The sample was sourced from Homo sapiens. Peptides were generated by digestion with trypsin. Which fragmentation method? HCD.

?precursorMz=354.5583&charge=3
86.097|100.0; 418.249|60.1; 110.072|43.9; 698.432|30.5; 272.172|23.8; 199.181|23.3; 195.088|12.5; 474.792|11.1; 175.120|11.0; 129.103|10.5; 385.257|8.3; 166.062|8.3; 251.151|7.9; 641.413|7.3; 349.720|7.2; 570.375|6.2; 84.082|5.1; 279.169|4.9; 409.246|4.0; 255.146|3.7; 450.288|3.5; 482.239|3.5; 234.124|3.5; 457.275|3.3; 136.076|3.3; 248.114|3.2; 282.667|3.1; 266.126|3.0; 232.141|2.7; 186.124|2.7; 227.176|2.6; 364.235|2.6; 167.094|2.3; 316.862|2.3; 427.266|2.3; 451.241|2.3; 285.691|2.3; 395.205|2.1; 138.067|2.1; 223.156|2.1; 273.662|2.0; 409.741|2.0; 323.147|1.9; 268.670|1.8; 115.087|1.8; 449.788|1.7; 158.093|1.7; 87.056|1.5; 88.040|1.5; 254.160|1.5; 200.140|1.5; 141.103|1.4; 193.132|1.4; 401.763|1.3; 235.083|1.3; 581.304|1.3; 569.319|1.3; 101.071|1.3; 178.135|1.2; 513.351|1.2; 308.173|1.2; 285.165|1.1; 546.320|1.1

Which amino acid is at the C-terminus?
It is arginine (R).

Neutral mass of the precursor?
Using (m/z − 1.00728) × 3, the mass is 1060.653 Da.

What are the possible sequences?
IIHGAGKLPR, 0.99

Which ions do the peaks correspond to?
175.120 is y1 | 272.172 is y2 | 385.257 is y3 | 193.132 is y3++ | 513.351 is y4 | 570.375 is y5 | 285.691 is y5++ | 641.413 is y6 | 698.432 is y7 | 349.720 is y7++ | 418.249 is y8++ | 279.169 is y8+++ | 474.792 is y9++ | 316.862 is y9+++ | 227.176 is b2 | 364.235 is b3 | 158.093 is y1-NH3 | 254.160 is y2-H2O | 255.146 is y2-NH3 | 409.741 is y8-NH3++ | 199.181 is a2 | 167.094 is internal-HG-CO | 186.124 is internal-GK | 195.088 is internal-HG | 223.156 is internal-IH-CO | 251.151 is internal-IH | 266.126 is internal-HGA | 308.173 is internal-IHG | 323.147 is internal-HGAG | 84.082 is imm(K-NH3) | 86.097 is imm(L/I) | 110.072 is imm(H)